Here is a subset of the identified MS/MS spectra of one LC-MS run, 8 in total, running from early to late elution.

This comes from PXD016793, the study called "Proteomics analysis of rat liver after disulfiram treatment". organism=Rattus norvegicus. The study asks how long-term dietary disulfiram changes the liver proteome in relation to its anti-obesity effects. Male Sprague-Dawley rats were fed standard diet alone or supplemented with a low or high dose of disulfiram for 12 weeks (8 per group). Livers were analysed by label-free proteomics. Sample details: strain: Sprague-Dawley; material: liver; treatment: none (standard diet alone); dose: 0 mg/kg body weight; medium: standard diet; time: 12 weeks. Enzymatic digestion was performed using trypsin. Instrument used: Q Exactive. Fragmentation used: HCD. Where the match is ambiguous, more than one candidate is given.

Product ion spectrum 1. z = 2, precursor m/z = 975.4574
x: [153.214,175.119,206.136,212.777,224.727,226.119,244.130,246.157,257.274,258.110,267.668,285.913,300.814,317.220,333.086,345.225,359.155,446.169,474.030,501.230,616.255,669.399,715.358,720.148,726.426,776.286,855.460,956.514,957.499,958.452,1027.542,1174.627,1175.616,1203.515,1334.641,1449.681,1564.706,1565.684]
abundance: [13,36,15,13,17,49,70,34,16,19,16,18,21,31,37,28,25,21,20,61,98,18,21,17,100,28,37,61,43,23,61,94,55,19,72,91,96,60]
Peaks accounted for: 175.12 (y1), 246.16 (y2), 345.23 (y3), 669.40 (y6), 726.43 (y7), 855.46 (y8), 956.51 (y9), 1027.54 (y10), 1174.63 (y11), 1334.64 (y12), 1449.68 (y13), 1564.71 (y14), 258.11 (b3), 501.23 (b5), 616.26 (b6), 776.29 (b7), 244.13 (internal-DK), 359.16 (internal-DKD)
Match: AADKDN(deam)C(cam)FATEGPNLVAR - 99%
Theoretical neutral mass: 1948.8949 Da
Bond coverage: 13 of 17
Precursor neutral mass: 1948.900 Da

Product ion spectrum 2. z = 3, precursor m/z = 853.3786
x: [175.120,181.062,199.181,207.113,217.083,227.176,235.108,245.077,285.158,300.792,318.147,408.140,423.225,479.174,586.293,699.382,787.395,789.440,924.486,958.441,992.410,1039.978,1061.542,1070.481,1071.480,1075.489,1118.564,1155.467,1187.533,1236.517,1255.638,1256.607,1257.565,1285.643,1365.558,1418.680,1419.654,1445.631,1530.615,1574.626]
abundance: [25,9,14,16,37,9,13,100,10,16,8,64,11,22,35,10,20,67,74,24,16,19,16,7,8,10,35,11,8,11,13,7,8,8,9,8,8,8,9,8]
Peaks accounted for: 175.12 (y1), 586.29 (y5), 699.38 (y6), 924.49 (y8), 1061.54 (y9), 1118.56 (y10), 1255.64 (y11), 1418.68 (y12), 958.44 (y16^2), 1039.98 (y17^2), 1075.49 (y18^2), 245.08 (b2), 408.14 (b3), 479.17 (b4), 217.08 (a2), 207.11 (internal-YA-CO), 235.11 (internal-YA)
Match: DEYAYGNYYYHGHPQLPQGER as its M+1 isotope - 99%
Theoretical neutral mass: 2556.1095 Da
Bond coverage: 12 of 20
Precursor neutral mass: 2557.114 Da (M+1 peak)

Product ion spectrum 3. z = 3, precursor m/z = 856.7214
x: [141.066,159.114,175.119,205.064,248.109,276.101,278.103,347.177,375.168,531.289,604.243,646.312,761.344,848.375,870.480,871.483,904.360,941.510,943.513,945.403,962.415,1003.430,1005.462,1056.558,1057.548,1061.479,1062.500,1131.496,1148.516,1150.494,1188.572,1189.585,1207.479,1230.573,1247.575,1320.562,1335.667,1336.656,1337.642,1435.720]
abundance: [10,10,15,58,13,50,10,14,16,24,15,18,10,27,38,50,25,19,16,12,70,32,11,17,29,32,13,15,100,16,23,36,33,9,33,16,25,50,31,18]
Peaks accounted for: 175.12 (y1), 531.29 (y4), 646.31 (y5), 761.34 (y6), 848.38 (y7), 962.42 (y8), 1061.48 (y9), 1148.52 (y10), 1247.58 (y11), 904.36 (b8), 1003.43 (b9), 1207.48 (b11), 604.24 (b11^2), 1320.56 (b12), 945.40 (y8-NH3), 1131.50 (y10-NH3), 1230.57 (y11-NH3), 205.06 (internal-M(ox)G)
Match: YMNGHSDVVM(ox)GLVSVNSDDLNER as its M+1 isotope - 99%
Theoretical neutral mass: 2566.1428 Da
Bond coverage: 12 of 22
Precursor neutral mass: 2567.142 Da (M+1 peak)

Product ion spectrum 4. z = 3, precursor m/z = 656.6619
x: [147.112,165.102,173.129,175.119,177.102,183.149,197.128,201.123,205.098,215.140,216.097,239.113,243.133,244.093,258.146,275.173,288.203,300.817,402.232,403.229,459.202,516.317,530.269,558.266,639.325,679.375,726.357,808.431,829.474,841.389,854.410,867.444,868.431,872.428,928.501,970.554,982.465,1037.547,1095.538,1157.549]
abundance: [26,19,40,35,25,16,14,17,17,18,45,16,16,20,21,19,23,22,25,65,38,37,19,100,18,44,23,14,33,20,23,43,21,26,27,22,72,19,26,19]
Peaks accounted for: 147.11 (y1), 275.17 (y2), 403.23 (y4), 516.32 (y5), 679.38 (y6), 867.44 (y8), 982.47 (y9), 1095.54 (y10), 239.11 (b2), 459.20 (b4), 558.27 (b5), 872.43 (b8), 1157.55 (b11), 258.15 (y2-NH3), 639.33 (b6-H2O), 726.36 (b7-H2O), 854.41 (b8-H2O), 530.27 (a5), 216.10 (internal-SQ)
Match: HTGYVVSQLDGMYLGAQK as its M+1 isotope - 99%
Theoretical neutral mass: 1965.9618 Da
Bond coverage: 12 of 17
Precursor neutral mass: 1966.964 Da (M+1 peak)

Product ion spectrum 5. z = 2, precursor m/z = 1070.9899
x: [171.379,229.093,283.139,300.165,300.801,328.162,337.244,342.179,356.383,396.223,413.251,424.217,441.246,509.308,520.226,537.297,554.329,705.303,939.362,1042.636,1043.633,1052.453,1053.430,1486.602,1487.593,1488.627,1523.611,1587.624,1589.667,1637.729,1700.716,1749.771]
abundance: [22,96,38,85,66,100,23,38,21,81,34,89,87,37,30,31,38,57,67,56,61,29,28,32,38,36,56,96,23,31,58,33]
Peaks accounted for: 520.23 (y4), 705.30 (y6), 939.36 (y8), 1052.45 (y9), 1486.60 (y12), 1587.62 (y13), 1700.72 (y14), 229.09 (b3), 328.16 (b4), 441.25 (b5), 554.33 (b6), 424.22 (b5-NH3), 537.30 (b6-NH3), 300.17 (a4), 413.25 (a5), 1487.59 (y12 isotope)
Match: GGNVLITDTW(diox)ISM(ox)GQEDEK - 85%
Theoretical neutral mass: 2139.9630 Da
Bond coverage: 9 of 18
Precursor neutral mass: 2139.965 Da

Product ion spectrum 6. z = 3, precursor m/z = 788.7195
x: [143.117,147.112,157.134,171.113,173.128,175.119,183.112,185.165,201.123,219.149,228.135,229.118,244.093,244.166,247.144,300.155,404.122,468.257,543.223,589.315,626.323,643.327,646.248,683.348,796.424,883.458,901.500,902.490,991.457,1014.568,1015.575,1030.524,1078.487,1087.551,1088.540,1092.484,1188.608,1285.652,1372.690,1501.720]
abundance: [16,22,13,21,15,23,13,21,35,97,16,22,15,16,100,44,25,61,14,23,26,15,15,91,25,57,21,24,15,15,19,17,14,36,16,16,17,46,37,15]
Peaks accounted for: 147.11 (y1), 468.26 (y4), 626.32 (y6), 683.35 (y7), 796.42 (y8), 883.46 (y9), 1030.52 (y10), 1087.55 (y11), 1188.61 (y12), 1285.65 (y13), 643.33 (y13^2), 1372.69 (y14), 1501.72 (y15), 247.14 (b2), 991.46 (b8), 1078.49 (b9), 219.15 (a2), 143.12 (internal-LG-CO), 171.11 (internal-LG), 173.13 (internal-SL-CO), 183.11 (internal-SL-H2O), 201.12 (internal-SL), 244.09 (internal-DQ), 404.12 (internal-C(cam)DQ)
Match: VFVC(cam)DQLESPTGFSLGSAPSHK as its M+1 isotope - 99%
Theoretical neutral mass: 2362.1263 Da
Bond coverage: 13 of 21
Precursor neutral mass: 2363.137 Da (M+1 peak)

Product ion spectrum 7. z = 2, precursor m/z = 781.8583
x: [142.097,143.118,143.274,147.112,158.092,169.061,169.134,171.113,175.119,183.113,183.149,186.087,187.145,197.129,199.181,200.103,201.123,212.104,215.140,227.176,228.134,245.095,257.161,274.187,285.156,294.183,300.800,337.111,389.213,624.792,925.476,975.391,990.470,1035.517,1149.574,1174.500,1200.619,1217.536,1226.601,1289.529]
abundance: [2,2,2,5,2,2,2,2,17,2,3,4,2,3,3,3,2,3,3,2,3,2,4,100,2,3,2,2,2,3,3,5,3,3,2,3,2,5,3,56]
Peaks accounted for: 175.12 (y1), 274.19 (y2), 389.21 (y3), 925.48 (y7), 1226.60 (y10), 200.10 (b2), 337.11 (b3), 1174.50 (b10), 1289.53 (b11), 158.09 (y1-NH3), 257.16 (y2-NH3)
Match: AQDTAELFFEDVR + a sodium ion in place of a proton (+21.982 Da) (site open) - 90%
Precursor neutral mass: 1561.702 Da

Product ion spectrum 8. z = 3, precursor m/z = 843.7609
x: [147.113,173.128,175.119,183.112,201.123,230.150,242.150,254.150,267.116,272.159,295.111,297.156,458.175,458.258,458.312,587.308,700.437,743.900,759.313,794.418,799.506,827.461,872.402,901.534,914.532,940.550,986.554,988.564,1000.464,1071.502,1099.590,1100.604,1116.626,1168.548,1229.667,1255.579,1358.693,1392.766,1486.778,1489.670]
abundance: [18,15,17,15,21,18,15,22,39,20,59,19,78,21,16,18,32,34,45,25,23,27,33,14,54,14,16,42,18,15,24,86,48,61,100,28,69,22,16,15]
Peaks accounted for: 147.11 (y1), 759.31 (y6), 872.40 (y7), 1000.46 (y8), 1071.50 (y9), 1168.55 (y10), 1255.58 (y11), 1489.67 (y13), 201.12 (b2), 272.16 (b3), 827.46 (b9), 940.55 (b10), 183.11 (b2-H2O), 254.15 (b3-H2O), 173.13 (a2), 297.16 (internal-PAQ)
Match: ISALQSAGVIVSM(ox)SPAQLGTC(cam)MYK as its M+1 isotope - 99%
Theoretical neutral mass: 2527.2485 Da
Bond coverage: 12 of 23
Precursor neutral mass: 2528.261 Da (M+1 peak)